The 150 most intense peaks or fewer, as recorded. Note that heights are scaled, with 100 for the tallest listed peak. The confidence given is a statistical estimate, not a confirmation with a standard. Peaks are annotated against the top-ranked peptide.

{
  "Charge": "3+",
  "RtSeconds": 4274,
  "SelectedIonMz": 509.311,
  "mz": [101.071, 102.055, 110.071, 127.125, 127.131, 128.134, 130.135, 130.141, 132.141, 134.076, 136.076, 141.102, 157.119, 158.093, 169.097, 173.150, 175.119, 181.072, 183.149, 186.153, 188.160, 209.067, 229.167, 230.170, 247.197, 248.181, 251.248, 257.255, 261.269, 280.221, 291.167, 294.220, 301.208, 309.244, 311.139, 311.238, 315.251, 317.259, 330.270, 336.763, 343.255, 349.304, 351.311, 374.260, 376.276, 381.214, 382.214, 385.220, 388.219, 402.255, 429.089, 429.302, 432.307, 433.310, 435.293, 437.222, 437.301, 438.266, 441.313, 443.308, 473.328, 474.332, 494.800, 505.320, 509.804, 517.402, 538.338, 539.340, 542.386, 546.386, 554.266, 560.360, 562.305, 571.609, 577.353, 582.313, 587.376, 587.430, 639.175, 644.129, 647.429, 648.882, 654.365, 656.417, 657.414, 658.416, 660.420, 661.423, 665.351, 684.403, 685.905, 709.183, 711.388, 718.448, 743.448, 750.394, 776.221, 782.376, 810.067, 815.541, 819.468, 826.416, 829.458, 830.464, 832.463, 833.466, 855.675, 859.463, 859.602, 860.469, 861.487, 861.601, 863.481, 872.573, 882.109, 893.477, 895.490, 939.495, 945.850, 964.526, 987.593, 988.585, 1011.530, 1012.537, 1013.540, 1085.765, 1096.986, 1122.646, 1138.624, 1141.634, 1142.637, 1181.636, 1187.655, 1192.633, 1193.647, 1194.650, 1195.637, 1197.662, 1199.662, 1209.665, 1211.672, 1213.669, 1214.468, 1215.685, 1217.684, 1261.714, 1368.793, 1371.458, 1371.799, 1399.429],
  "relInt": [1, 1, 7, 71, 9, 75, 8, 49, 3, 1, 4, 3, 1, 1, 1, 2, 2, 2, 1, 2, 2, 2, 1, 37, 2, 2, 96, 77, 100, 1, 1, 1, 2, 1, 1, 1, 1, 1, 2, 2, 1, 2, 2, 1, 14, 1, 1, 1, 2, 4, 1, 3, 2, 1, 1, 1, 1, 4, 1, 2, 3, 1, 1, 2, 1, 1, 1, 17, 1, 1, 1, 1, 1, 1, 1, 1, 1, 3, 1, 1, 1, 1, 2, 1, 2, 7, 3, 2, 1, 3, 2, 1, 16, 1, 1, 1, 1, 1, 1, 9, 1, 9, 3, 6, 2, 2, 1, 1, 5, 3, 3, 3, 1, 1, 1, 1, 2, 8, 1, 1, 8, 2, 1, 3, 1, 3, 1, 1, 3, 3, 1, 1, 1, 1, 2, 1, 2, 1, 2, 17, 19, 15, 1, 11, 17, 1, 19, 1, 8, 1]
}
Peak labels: 128.13 -> reporter ion; 127.13 -> reporter ion; 130.14 -> reporter ion; 230.17 -> cleaved tag; 539.34 -> y2; 711.39 -> y4; 376.28 -> y1; 127.13 -> reporter ion; 826.42 -> y5; 815.54 -> b3; 939.50 -> y6; 130.14 -> reporter ion; 987.59 -> b5; 136.08 -> imm. Y; 587.43 -> b1; 654.37 -> y3; 294.22 -> b1^2
Interpretation: (tmt)-K(tmt)IDGDYK(tmt) [90%]
Mods: a TMT 6/10/11-plex tag on the N-terminus, a TMT 6/10/11-plex tag on K1 and a TMT 6/10/11-plex tag on K7 | Monoisotopic mass: 1524.9120 Da | Intensity explained: 37% | Protein's organism: Mytilus galloprovincialis

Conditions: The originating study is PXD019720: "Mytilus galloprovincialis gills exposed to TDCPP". Derived from Mytilus galloprovincialis. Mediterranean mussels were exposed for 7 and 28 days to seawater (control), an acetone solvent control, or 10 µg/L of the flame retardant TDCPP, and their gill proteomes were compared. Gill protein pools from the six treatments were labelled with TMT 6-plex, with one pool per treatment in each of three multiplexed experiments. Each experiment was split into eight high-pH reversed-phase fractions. Sample details: run type: fraction series; material: gills; mixed conditions: control, solvent control (acetone) and TDCPP 10 µg/L at 7 and 28 days; extract: high pH reversed-phase peptide fraction; fraction: fraction 5. The protease here was trypsin. Data acquired on LTQ Orbitrap Elite.